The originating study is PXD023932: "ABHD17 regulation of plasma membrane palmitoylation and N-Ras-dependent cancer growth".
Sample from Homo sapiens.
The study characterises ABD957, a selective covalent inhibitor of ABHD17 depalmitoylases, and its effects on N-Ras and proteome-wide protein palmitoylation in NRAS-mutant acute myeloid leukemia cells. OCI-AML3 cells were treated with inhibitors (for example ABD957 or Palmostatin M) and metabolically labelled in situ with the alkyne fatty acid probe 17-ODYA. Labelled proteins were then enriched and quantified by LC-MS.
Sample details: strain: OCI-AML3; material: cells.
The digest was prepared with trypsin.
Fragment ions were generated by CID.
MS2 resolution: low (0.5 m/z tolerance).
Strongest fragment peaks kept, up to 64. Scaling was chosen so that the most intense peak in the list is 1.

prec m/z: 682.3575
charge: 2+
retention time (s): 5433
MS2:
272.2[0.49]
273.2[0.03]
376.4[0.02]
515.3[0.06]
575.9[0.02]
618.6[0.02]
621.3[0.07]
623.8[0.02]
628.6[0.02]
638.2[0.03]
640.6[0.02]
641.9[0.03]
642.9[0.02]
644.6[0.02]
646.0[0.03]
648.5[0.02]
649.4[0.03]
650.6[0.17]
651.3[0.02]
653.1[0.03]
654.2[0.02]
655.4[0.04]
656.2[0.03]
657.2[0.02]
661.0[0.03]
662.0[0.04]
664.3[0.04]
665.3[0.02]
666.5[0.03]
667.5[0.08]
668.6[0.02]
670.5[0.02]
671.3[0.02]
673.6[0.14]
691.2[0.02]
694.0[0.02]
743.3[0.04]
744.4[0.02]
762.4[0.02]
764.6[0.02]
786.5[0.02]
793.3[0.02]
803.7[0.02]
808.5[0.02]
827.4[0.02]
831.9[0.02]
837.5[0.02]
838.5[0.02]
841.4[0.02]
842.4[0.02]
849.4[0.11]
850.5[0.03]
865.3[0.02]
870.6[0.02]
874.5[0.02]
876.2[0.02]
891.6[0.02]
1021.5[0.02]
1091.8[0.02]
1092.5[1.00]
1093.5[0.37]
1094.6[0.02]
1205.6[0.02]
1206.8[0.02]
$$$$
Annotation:
mz,ion
272.2,y2
515.3,y4
743.3,y6
1021.5,y8
621.3,b3
849.4,b5
1092.5,b7
841.4,y7-NH3
673.6,parent-H2O++
850.5,b5 13C
1093.5,b7 13C
First choice: [TMT6plex]-LYDLDQDPR - 85%
Mods: a TMT 6/10/11-plex tag on the N-terminus
Precursor mass error: +1.6 ppm
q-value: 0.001
Order taken from the database: Y2-D3, L4-D5, Q6-D7, P8-R9